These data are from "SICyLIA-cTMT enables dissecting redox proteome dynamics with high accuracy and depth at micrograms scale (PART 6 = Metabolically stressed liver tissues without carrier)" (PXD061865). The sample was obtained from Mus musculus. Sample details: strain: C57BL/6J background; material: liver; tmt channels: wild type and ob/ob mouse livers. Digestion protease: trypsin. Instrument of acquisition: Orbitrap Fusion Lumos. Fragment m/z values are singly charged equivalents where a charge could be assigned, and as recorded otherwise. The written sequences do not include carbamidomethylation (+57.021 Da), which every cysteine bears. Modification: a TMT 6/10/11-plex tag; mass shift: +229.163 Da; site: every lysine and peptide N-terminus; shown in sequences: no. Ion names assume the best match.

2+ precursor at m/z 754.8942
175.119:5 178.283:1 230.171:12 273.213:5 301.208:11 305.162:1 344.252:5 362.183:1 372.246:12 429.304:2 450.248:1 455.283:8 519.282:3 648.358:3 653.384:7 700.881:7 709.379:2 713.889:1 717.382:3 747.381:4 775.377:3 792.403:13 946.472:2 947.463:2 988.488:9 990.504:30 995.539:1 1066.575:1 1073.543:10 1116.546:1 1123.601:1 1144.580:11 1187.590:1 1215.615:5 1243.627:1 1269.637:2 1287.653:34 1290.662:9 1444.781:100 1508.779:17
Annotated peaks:
175.119  y1 +R
450.248  y4 +AGF
792.403  y8
990.504  y10 +PT
301.208  b1 +A
372.246  b2 +A
519.282  b3 +M[Oxidation]
717.382  b5 +PT
1187.590  b11
305.162  y2-NH3
362.183  y3-NH3
775.377  y8-NH3
1073.543  y11-CH4SO
1144.580  y12-CH4SO
455.283  b3-CH4SO
653.384  b5-CH4SO
995.539  b9-CH4SO
1066.575  b10-CH4SO
1123.601  b11-CH4SO
273.213  a1
344.252  a2
1508.779  p
230.171  tag ion
Proposed sequence: AAM[Oxidation]PTPGSTAGFR - 90%
Elemental formula: C62[13C]4H106N17[15N]O20S; Intensity explained: 47%; Bond coverage: 7 of 12; Species: Mus musculus; Measured neutral mass: 1507.774 Da; Residues whose order the peaks leave open: P4-T5, P6-T9, A10-G11